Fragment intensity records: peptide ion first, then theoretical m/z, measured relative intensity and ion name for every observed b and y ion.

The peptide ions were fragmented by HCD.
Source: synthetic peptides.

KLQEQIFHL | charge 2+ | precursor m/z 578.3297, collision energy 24
1. 132.102 = 60 "y(1)"
2. 242.186 = 80 "b(2)"
3. 269.161 = 410 "y(2)"
4. 370.245 = 50 "b(3)"
5. 416.229 = 180 "y(3)"
6. 499.287 = 120 "b(4)"
7. 512.782 = 999 "b(8)++"
8. 514.282 = 60 "y(8)++"
9. 529.313 = 50 "y(4)"
10. 627.346 = 40 "b(5)"
11. 657.372 = 70 "y(5)"
12. 740.430 = 180 "b(6)"
13. 786.414 = 160 "y(6)"
14. 887.499 = 579 "b(7)"
15. 914.473 = 360 "y(7)"
16. 1024.557 = 40 "b(8)"
17. 1027.557 = 340 "y(8)"

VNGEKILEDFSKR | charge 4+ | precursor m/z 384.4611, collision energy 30
1. 175.119 = 290 "y(1)"
2. 195.627 = 40 "y(3)++"
3. 264.642 = 50 "b(5)++"
4. 269.161 = 410 "y(4)++"
5. 271.140 = 70 "b(3)"
6. 303.214 = 160 "y(2)"
7. 326.674 = 310 "y(5)++"
8. 390.246 = 509 "y(3)"
9. 391.196 = 350 "y(6)++"
10. 400.183 = 30 "b(4)"
11. 441.242 = 140 "y(11)+++"
12. 447.738 = 819 "y(7)++"
13. 454.242 = 60 "b(12)+++"
14. 479.256 = 40 "y(12)+++"
15. 504.280 = 270 "y(8)++"
16. 528.278 = 150 "b(5)"
17. 537.314 = 599 "y(4)"
18. 568.327 = 100 "y(9)++"
19. 641.362 = 100 "b(6)"
20. 652.341 = 999 "y(5)"
21. 661.359 = 130 "y(11)++"
22. 781.384 = 789 "y(6)"
23. 894.468 = 330 "y(7)"
24. 1007.552 = 90 "y(8)"

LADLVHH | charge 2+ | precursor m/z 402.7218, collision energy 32
1. 156.077 = 659 "y(1)"
2. 185.128 = 519 "b(2)"
3. 253.148 = 50 "y(4)++"
4. 293.136 = 450 "y(2)"
5. 300.155 = 370 "b(3)"
6. 310.661 = 50 "y(5)++"
7. 346.180 = 130 "y(6)++"
8. 392.204 = 559 "y(3)"
9. 505.288 = 340 "y(4)"
10. 620.315 = 819 "y(5)"
11. 691.352 = 999 "y(6)"

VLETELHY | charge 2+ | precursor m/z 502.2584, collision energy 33
1. 182.081 = 20 "y(1)"
2. 213.160 = 420 "b(2)"
3. 319.140 = 999 "y(2)"
4. 342.202 = 30 "b(3)"
5. 432.224 = 200 "y(3)"
6. 452.724 = 10 "y(7)++"
7. 561.267 = 60 "y(4)"
8. 662.314 = 240 "y(5)"
9. 791.357 = 410 "y(6)"
10. 904.441 = 160 "y(7)"

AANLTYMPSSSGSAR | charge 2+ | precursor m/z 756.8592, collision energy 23
1. 257.124 = 150 "b(3)"
2. 370.208 = 100 "b(4)"
3. 471.256 = 110 "b(5)"
4. 634.320 = 70 "b(6)"
5. 651.306 = 20 "y(7)"
6. 748.358 = 999 "y(8)"
7. 765.360 = 110 "b(7)"
8. 879.399 = 380 "y(9)"
9. 1042.462 = 360 "y(10)"
10. 1143.510 = 300 "y(11)"
11. 1256.594 = 30 "y(12)"